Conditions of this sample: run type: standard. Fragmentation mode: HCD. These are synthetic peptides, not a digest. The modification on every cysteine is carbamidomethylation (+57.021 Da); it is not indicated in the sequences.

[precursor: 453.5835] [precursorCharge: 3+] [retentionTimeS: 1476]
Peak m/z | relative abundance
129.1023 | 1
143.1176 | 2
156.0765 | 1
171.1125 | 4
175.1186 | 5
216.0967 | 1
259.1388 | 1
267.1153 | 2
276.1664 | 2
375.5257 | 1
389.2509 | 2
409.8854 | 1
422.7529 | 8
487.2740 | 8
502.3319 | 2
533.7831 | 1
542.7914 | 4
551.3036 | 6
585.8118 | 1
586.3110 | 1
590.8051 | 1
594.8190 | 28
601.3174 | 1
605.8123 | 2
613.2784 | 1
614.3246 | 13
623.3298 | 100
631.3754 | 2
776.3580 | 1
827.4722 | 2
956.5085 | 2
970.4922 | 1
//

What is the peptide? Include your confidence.
LGSQEGRELLTR
Confidence: 99%

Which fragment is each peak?
a2 143.1176, b2 171.1125, y1 175.1186, internal SQ 216.0967, y2-NH3 259.1388, y2 276.1664, y3 389.2509, y7²⁺ 422.7529, y8²⁺ 487.2740, y4 502.3319, b10-NH3²⁺ 533.7831, y9-NH3²⁺ 542.7914, y9²⁺ 551.3036, y10-H2O²⁺ 585.8118, y10-NH3²⁺ 586.3110, y10²⁺ 594.8190, y11-H2O²⁺ 614.3246, y11²⁺ 623.3298, y5 631.3754, y7-NH3 827.4722, y8-NH3 956.5085, b9 970.4922